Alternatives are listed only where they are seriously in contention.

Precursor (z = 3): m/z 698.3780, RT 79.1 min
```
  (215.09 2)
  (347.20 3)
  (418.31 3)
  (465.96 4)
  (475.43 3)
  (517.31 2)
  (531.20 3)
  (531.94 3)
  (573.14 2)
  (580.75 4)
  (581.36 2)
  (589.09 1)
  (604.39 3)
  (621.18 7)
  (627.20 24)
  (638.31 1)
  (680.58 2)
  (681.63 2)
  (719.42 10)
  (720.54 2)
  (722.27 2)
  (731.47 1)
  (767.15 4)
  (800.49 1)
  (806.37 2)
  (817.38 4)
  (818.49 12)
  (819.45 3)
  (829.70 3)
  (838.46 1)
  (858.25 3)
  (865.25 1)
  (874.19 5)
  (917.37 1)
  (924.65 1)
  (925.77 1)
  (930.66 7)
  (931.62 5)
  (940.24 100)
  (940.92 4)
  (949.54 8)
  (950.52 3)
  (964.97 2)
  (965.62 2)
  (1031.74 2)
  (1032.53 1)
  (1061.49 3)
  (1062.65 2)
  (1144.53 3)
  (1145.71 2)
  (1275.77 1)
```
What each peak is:
- y3 +TVK, 347.20
- y4 +A, 418.31
- y6 +SV, 604.39
- y7 +D, 719.42
- y8 +V, 818.49
- y9 +M, 949.54
- y9²⁺, 475.43
- y10 +I, 1062.65
- y10²⁺, 531.94
- y17²⁺, 940.24
- b10, 1144.53
- b16²⁺, 874.19
- y7 M+1, 720.54
- y8 M+1, 819.45
- y9 M+1, 950.52
- b10 M+1, 1145.71
Candidate: TIPTLDYINIMVDSVATVK 0.99
Precursor mass error: -0.2 ppm
Cleavages seen: 8 of 18
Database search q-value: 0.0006
From protein: Flotillin (SAMN02745229_00320, A0A1M5QHN4)
Position in protein: 76-94
Taxon: Butyrivibrio fibrisolvens

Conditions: The sample: medium: YCFA medium. Digestion protease: trypsin. Tandem mass spectra were obtained by CID. Expect fragment mass errors of up to 0.5 m/z.